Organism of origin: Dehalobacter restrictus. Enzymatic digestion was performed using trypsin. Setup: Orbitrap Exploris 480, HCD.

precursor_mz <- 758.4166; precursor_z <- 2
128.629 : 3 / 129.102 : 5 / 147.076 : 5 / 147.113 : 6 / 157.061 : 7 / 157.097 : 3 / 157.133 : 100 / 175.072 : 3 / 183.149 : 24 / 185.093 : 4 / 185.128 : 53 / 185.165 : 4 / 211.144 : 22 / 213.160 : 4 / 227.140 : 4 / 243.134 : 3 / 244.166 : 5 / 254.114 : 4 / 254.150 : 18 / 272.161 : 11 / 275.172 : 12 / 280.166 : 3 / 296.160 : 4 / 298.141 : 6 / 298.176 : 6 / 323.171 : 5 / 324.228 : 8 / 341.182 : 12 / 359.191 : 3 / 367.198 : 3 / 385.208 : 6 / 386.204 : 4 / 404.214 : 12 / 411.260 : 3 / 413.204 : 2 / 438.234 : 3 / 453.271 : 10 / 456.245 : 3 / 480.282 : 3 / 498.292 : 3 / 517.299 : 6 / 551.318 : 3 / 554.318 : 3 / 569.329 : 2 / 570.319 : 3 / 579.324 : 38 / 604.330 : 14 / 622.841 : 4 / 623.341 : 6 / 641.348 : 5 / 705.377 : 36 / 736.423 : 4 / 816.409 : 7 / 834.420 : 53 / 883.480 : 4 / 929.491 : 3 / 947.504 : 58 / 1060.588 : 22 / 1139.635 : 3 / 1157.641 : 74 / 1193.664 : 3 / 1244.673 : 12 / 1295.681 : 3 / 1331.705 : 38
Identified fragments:
147.113,y1 +K
275.172,y3 +GA
404.214,y4 +E
517.299,y5 +I
604.330,y6 +S
705.377,y7 +T
834.420,y8 +E
947.504,y9 +L
1060.588,y10 +L
1157.641,y11 +P
579.324,y11++
1244.673,y12 +S
622.841,y12++
1331.705,y13 +S
185.128,b2 +AI
272.161,b3 +S
359.191,b4 +S
456.245,b5 +P
569.329,b6 +L
129.102,y1-H2O
386.204,y4-H2O
816.409,y8-H2O
929.491,y9-H2O
1139.635,y11-H2O
570.319,y11-H2O++
254.150,b3-H2O
341.182,b4-H2O
438.234,b5-H2O
551.318,b6-H2O
157.133,a2
244.166,a3
147.076,SS-CO internal
157.061,SS-H2O internal
157.097,SP-CO internal
175.072,SS internal
183.149,PL-CO internal
185.093,SP internal
211.144,PL internal
243.134,LE internal
280.166,SPL-H2O internal
298.176,SPL internal
324.228,PLL internal
385.208,ISSP internal
411.260,SPLL internal
453.271,PLLE internal
554.318,PLLET internal
641.348,PLLETS internal
623.341,y12++ 13C
Potential peptides:
* AISSPLLETSIEGAK [99%]
Modifications: none
Theoretical neutral mass: 1514.8192 Da
Precursor error: -0.4 ppm
Share of listed intensity explained: 93%
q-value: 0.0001
From protein: Cell division protein FtsZ (ftsZ, A0A857DJR7)
Taxon: Dehalobacter restrictus
Neutral mass: 1514.819 Da
Order not shown by the fragments: A1-I2, G13-A14